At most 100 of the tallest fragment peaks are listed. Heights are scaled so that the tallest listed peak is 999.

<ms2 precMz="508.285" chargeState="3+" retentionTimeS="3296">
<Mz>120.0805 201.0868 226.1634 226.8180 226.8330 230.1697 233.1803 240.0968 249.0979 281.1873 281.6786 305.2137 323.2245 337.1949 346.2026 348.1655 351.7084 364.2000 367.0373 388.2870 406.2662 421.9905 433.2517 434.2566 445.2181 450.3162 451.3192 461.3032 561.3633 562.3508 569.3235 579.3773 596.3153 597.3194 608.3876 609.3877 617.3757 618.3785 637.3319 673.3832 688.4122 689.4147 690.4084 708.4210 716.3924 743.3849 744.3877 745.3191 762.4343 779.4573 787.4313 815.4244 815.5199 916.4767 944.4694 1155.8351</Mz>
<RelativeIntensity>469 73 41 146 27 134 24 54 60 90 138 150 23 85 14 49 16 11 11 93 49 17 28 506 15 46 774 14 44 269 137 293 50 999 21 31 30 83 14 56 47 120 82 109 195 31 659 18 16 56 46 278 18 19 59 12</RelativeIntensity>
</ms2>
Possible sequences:
  (+304.21)-EYFAEQK(+304.21)	99%
PTMs: a TMTpro tag on the N-terminus and a TMTpro tag on K7
Monoisotopic mass: 1521.8324 Da
Intensity explained: 79%
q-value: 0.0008
Observed mass: 1521.833 Da
Assignments:
mz,ion
120.0805,Imm-F
201.0868,AE internal
226.1634,y1^2
281.6786,y2-17^2
305.2137,intact tag
346.2026,y3-17^2
406.2662,a1
434.2566,b1
451.3192,y1
561.3633,y2-18
562.3508,y2-17
569.3235,a2
579.3773,y2
597.3194,b2
690.4084,y3-18
708.4210,y3
716.3924,a3
744.3877,b3
762.4343,y4-17
779.4573,y4
787.4313,a4
815.4244,b4
916.4767,a5
944.4694,b5

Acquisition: Enzymatic digestion was performed using trypsin. Which instrument? Orbitrap Fusion Lumos.